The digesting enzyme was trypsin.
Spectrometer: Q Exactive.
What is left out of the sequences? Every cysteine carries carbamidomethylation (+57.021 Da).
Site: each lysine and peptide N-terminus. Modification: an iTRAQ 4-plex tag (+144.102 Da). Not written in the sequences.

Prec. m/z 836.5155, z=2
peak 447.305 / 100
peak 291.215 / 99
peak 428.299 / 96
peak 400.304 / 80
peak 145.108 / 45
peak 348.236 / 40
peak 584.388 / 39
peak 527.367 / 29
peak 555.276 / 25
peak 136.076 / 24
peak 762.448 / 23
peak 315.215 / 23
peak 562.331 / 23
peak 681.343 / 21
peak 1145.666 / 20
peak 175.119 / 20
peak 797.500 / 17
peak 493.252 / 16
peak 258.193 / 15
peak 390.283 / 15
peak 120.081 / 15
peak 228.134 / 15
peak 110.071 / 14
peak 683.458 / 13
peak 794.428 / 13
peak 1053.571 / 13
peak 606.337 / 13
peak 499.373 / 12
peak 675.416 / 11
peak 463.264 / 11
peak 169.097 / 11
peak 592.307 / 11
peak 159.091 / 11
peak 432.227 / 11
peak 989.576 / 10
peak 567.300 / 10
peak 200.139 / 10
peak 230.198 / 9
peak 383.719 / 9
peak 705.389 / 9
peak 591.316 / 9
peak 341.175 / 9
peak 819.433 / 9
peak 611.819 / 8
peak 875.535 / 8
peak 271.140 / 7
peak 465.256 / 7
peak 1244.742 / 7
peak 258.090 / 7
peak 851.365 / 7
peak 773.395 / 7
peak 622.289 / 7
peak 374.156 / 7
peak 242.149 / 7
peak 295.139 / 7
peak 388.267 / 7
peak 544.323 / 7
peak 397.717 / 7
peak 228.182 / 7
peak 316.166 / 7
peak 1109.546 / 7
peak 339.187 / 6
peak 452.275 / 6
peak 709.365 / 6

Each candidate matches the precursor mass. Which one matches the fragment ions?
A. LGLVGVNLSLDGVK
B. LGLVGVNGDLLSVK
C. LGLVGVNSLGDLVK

The answer is A, LGLVGVNLSLDGVK.

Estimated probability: 0.99
Peak identities: {"cleaved tag": 145.11, "int(NL-CO)": 200.14, "int(NL)": 228.13, "a1+": 230.20, "b1+": 258.19, "int(GVN)": 271.14, "y1+": 291.22, "b2+": 315.22, "y2+": 390.28, "a3+": 400.30, "b3+": 428.30, "y3+": 447.31, "a4+": 499.37, "b4+": 527.37, "y4-H2O+": 544.32, "y4+": 562.33, "b5+": 584.39, "y5+": 675.42, "b6+": 683.46, "y6+": 762.45, "b7+": 797.50, "y7+": 875.54, "y8+": 989.58, "y10+": 1145.67, "y11+": 1244.74}